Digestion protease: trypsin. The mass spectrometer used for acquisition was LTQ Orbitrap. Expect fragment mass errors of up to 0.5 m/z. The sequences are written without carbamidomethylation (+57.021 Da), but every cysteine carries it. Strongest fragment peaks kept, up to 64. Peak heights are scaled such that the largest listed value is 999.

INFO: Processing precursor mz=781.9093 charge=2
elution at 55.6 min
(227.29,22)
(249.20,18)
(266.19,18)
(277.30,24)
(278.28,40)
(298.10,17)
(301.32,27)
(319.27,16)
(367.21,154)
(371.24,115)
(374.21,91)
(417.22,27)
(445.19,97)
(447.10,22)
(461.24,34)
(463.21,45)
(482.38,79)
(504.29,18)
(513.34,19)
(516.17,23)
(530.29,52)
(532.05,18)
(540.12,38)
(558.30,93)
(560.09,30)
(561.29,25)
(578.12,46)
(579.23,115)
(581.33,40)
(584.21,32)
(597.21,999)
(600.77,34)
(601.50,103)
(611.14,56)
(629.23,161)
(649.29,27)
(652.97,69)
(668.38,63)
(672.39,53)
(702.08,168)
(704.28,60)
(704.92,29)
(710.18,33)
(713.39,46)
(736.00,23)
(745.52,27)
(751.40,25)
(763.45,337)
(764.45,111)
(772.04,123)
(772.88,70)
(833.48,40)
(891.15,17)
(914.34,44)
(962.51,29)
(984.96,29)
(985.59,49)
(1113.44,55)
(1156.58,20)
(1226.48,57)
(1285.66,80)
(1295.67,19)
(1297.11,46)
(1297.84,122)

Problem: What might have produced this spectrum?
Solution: HQALQAEIAGHEPR(+6)
Confidence: confident

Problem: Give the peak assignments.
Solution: 278.28 y2, 601.50 y5, 672.39 y6, 985.59 y9, 1297.84 y12, 713.39 y13(2+), 266.19 b2, 649.29 b6, 962.51 b9, 1156.58 b11, 579.23 b11(2+), 1285.66 b12, 249.20 b2-NH3, 319.27 b3-H2O

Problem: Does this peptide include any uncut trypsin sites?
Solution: None.

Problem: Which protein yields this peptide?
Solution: Spectrin alpha chain, non-erythrocytic 1 (Sptan1, P16546), residues 826 to 839.

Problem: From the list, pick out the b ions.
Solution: b2, b6, b9, b11 and b12.

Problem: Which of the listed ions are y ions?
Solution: y2, y5, y6, y9, y12 and y13.